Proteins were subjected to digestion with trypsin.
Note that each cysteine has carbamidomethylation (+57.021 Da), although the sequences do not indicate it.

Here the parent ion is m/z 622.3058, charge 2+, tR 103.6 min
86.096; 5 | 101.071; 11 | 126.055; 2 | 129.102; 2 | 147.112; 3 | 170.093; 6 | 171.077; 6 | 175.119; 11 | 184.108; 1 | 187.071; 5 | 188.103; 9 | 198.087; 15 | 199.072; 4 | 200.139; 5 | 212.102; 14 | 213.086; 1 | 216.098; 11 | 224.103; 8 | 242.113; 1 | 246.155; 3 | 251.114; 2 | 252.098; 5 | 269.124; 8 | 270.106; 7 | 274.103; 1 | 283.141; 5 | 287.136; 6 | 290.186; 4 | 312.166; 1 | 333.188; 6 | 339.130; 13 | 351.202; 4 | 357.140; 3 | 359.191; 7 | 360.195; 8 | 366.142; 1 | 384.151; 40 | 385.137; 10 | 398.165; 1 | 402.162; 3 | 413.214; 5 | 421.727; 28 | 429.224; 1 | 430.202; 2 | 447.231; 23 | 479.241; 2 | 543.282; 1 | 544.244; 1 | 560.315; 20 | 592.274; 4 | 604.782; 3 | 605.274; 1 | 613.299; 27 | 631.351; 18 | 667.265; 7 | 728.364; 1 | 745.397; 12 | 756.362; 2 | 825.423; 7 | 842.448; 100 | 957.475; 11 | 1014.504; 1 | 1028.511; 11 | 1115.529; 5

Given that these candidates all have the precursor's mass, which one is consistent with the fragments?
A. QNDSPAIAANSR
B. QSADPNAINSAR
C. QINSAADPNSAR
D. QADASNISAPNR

Option: B; peptide: QSADPNAINSAR. Matched ions (b and y): 4 for A, 15 for B, 5 for C and 2 for D.

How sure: very strong
Marked peaks: 842.448: y8, 384.151: b4-H2O, 421.727: y8^2, 613.299: precursor-H2O^2, 447.231: y4, 560.315: y5, 631.351: y6, 198.087: b2-H2O, 212.102: PN internal, 745.397: y7, 957.475: y9, 175.119: y1, 101.071: a1, 216.098: b2, 1028.511: y10, 385.137: b4-NH3, 188.103: a2, 269.124: b3-H2O, 667.265: b7-NH3, 270.106: b3-NH3, 825.423: y8-NH3, 333.188: y3, 287.136: b3, 283.141: PNA internal, 187.071: AD internal, 86.096: imm L/I, 413.214: y8-NH3^2, 199.072: b2-NH3, 246.155: y2, 402.162: b4, 430.202: y4-NH3, 479.241: y9^2, 728.364: y7-NH3, 274.103: SAD internal, 429.224: y4-H2O, 398.165: ADPN internal, 213.086: DP internal, 184.108: PN-CO internal